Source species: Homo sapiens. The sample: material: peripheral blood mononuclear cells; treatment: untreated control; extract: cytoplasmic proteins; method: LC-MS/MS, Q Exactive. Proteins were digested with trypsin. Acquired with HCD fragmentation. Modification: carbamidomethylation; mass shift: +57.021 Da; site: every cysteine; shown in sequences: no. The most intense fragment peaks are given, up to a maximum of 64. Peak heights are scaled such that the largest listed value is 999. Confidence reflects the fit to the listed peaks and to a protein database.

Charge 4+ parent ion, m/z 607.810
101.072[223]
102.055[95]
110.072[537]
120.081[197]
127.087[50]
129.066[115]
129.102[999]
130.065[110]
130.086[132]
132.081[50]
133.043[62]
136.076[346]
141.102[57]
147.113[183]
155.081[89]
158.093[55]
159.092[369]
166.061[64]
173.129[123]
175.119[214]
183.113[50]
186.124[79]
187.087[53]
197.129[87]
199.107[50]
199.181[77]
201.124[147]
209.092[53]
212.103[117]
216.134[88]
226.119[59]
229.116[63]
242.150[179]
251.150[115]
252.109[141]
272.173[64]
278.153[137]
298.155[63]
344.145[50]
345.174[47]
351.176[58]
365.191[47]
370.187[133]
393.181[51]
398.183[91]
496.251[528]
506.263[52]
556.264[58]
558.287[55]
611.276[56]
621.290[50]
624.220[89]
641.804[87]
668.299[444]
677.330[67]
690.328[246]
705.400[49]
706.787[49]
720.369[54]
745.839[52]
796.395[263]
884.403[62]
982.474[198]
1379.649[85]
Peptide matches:
#1 GALIHNVSKEPGGWWKGDYGTR | 0.99
Calculated monoisotopic mass: 2427.2084 Da | Share of listed intensity explained: 58% | Protein's organism: Homo sapiens
What each peak is: 110.072 = Imm-H, 496.251 = y4, 668.299 = y6, 159.092 = Imm-W, 136.076 = Imm-Y, 796.395 = y7, 690.328 = y12(2+), 101.072 = a2, 175.119 = y1, 982.474 = y8, 242.150 = b3, 252.109 = internal HN, 212.103 = internal PGG, 129.066 = b2, 251.150 = internal IH, 102.055 = Imm-E, 398.183 = internal PGGW, 155.081 = internal PG, 216.134 = internal SK, 641.804 = y11(2+), 1379.649 = y12, 186.124 = internal KG, 351.176 = internal HNV, 611.276 = y5, 158.093 = y1-NH3, 745.839 = y13-H2O(2+), 127.087 = internal PG-CO, 705.400 = b7, 345.174 = internal SKE, 365.191 = internal IHN